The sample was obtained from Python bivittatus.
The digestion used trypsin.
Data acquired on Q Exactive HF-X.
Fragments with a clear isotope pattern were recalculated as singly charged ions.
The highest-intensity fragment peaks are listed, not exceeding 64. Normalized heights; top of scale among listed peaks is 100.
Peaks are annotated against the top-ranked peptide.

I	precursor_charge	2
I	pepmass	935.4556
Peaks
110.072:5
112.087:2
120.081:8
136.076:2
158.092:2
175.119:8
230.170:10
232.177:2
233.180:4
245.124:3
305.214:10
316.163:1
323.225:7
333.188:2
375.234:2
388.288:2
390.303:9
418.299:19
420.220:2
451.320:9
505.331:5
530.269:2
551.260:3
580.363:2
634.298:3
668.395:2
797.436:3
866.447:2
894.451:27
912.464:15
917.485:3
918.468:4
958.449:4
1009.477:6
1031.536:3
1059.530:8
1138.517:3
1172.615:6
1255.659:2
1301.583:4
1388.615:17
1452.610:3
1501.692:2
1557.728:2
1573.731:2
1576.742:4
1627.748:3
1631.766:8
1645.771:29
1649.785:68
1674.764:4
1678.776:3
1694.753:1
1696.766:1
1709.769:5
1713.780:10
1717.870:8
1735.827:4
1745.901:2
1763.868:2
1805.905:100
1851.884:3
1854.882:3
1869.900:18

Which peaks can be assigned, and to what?
894.45 [b5-H2O], 418.30 [b1], 1869.90 [precursor], 1388.62 [y12-CH4SO], 912.46 [b5], 305.21 [whole tag], 390.30 [a1], 175.12 [y1], 1059.53 [b6], 120.08 [F immonium], 1172.62 [b7], 1009.48 [y9-CH4SO], 505.33 [b2], 1301.58 [y11-CH4SO], 958.45 [y8], 1452.61 [y12], 797.44 [b4], 551.26 [y5], 1031.54 [a6], 245.12 [y2-NH3], 1138.52 [y10-CH4SO], 634.30 [y6-CH4SO], 1255.66 [b8-CH4SO], 136.08 [Y immonium], 420.22 [y4], 668.40 [b3], 158.09 [y1-NH3], 333.19 [y3], 112.09 [R-NH3 immonium], 316.16 [y3-NH3]

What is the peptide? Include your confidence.
(tmtpro)-ISYEDFLM(ox)MSASR (confidence 95%)

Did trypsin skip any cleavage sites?
Missed sites: 0.

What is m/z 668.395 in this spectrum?
m/z 668.395 is assigned as b3, that is, the first 3 residues (ISY), charge 1+.

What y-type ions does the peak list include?
y1, y3, y4, y5, y8 and y12.